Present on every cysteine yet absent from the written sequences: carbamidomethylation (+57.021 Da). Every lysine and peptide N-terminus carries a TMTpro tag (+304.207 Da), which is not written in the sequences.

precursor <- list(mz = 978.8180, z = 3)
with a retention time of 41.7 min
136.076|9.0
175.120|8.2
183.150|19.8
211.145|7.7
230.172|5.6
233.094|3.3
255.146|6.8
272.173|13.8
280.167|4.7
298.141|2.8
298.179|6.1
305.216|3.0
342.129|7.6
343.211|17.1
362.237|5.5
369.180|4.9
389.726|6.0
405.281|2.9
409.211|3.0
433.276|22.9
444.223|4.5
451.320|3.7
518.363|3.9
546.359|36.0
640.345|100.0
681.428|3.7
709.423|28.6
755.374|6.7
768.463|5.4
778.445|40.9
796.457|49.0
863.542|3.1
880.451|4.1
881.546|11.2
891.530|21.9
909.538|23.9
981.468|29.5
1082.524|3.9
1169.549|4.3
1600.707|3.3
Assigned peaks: 175.120 is y1, 272.173 is y2, 343.211 is y3, 640.345 is y6, 755.374 is y7, 981.468 is y9, 1082.524 is y10, 1169.549 is y11, 362.237 is b1, 433.276 is b2, 546.359 is b3, 709.423 is b4, 796.457 is b5, 909.538 is b6, 255.146 is y2-17, 778.445 is b5-18, 891.530 is b6-18, 405.281 is a2, 518.363 is a3, 681.428 is a4, 768.463 is a5, 881.546 is a6, 183.150 is int IP-28, 211.145 is int IP, 280.167 is int SIP-18, 298.141 is int PAE, 298.179 is int SIP, 342.129 is int PED, 369.180 is int PAEA, 136.076 is Y immonium, 305.216 is tag ion
Proposed peptides:
1. GAIYSIPISEDGGGGSSTPEDPAEAPR (prob. 99%)
Molecular formula: C119[13C]7H197N31[15N]2O47 | Explained intensity: 93% | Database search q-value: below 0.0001 | Organism: Mus musculus | Precursor neutral mass: 2933.432 Da | Order not shown by the fragments: P7-S16, P19-E20, P22-E24

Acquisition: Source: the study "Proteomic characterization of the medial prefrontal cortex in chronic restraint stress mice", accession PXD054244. The sample material stems from Mus musculus. Experimental condition: material: medial prefrontal cortex. Cleaved with trypsin. Note that the instrument was Orbitrap Fusion Lumos.